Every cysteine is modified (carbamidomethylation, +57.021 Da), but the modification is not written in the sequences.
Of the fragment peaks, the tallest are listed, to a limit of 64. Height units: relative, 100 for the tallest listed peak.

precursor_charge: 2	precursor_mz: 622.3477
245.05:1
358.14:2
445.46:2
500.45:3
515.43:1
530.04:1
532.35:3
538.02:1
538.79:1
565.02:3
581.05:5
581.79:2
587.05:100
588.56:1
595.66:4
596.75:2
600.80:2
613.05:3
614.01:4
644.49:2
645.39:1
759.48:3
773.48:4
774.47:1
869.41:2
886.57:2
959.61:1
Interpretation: DELLEELVKR (fairly high, 90%)
Calculated mass: 1242.6820 Da; Error: -0.9 ppm; Matched intensity: 10%; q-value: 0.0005; Neutral mass: 1242.681 Da; Residues the ladder does not order: L7-R10
Matched peaks: 773.48 = y6 | 500.45 = y8^2 | 565.02 = y9^2 | 886.57 = y7 | 774.47 = y6 M+1 | 515.43 = y4

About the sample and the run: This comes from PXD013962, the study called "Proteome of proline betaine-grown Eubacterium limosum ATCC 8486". organism=Eubacterium limosum. The sample: strain: ATCC 8486; material: cells; medium: defined medium with 50 mM proline betaine; treatment: growth substrate proline betaine. Enzyme used for proteolysis: trypsin. Instrument of acquisition: Orbitrap Fusion. Fragments were measured at unit resolution, so match them within 0.5 m/z.